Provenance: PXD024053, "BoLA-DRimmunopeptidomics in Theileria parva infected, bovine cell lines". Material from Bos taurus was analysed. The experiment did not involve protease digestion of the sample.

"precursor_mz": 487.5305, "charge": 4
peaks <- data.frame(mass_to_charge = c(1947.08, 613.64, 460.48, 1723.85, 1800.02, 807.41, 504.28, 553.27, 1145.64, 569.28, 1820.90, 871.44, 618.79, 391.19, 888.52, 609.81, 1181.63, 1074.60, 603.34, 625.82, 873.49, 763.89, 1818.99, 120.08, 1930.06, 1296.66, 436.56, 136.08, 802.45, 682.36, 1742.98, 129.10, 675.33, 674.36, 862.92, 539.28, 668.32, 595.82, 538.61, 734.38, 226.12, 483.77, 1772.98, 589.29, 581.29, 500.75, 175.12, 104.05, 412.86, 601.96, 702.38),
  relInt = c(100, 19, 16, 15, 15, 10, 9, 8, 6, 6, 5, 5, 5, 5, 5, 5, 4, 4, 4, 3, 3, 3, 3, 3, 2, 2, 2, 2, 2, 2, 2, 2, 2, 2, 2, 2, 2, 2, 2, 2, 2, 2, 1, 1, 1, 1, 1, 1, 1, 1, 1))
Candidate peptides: {"FGERALKAWSVARLSQK": 0.90}
PTMs: none
Explained intensity: 47%
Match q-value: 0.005
Protein: Albumin (ALB, P02769)
Location: 229-245
Observed mass: 1946.093 Da
Order not shown by the fragments: E3-L6, S10-K17
Peak identities: 120.08: imm. F, 129.10: y1-H2O, 674.36: b6, 802.45: b7, 873.49: b8, 888.52: y8, 1074.60: y9, 1145.64: y10, 1742.98: y15, 1800.02: y16, 1947.08: p